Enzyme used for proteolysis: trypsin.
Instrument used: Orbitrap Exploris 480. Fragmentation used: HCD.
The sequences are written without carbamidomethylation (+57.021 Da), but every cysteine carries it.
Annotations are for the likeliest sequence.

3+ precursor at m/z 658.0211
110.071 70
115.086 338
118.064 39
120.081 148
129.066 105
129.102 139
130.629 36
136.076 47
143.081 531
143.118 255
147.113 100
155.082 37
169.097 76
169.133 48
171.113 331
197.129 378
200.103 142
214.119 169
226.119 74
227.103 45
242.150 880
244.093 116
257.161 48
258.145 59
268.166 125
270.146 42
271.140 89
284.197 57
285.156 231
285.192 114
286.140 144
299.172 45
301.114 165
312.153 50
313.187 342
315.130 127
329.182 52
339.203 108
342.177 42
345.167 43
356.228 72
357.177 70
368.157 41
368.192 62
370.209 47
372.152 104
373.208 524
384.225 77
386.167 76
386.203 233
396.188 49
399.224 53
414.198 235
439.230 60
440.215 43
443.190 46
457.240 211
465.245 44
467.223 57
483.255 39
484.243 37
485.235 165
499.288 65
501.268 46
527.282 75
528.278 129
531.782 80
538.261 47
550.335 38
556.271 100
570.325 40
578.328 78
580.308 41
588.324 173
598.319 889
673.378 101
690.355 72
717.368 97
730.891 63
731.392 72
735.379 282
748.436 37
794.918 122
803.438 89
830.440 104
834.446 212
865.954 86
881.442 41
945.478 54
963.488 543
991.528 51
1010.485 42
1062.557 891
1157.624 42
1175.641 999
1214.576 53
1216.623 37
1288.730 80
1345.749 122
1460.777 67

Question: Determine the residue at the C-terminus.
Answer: Lysine (K)

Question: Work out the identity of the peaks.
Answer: {"y(1) +K": 147.11, "y(3) +PE": 373.21, "y(4) +Q": 501.27, "y(5) +P": 598.32, "y(6) +H": 735.38, "y(6)++": 368.19, "y(7) +V": 834.45, "y(8) +E": 963.49, "y(9) +V": 1062.56, "y(9)++": 531.78, "y(10) +I": 1175.64, "y(10)++": 588.32, "y(11) +I": 1288.73, "y(12) +G": 1345.75, "y(12)++": 673.38, "y(13) +D": 1460.78, "y(13)++": 730.89, "y(15)++ +GA": 794.92, "y(16)++ +A": 830.44, "y(17)++ +A": 865.95, "b(2) +AA": 143.08, "b(3) +V": 242.15, "b(4) +A": 313.19, "b(5) +A": 384.23, "y(1)-H2O": 129.10, "y(2)-H2O": 258.15, "y(4)-H2O": 483.26, "y(4)-NH3": 484.24, "y(5)-H2O": 580.31, "y(6)-H2O": 717.37, "y(8)-H2O": 945.48, "y(10)-H2O": 1157.62, "a(2)": 115.09, "a(4)": 285.19, "a(5)": 356.23, "int. AG": 129.07, "int. AV-CO": 143.12, "int. AV": 171.11, "int. AAG": 200.10, "int. PQ": 226.12, "int. PE": 227.10, "int. GAD": 244.09, "int. AAGA": 271.14, "int. GII": 284.20, "int. DGI": 286.14, "int. VAAG": 299.17, "int. GADG": 301.11, "int. AGAD": 315.13, "int. ADGI": 357.18, "int. DGII": 399.22, "int. VEVH": 465.25, "imm H": 110.07, "y(13)++ isotope": 731.39}

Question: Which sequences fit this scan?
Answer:
- AAVAAGADGIIVEVHPQPEK: 99%

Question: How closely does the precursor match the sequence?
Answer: The m/z calculates to 658.0215, so the error is -0.5 ppm.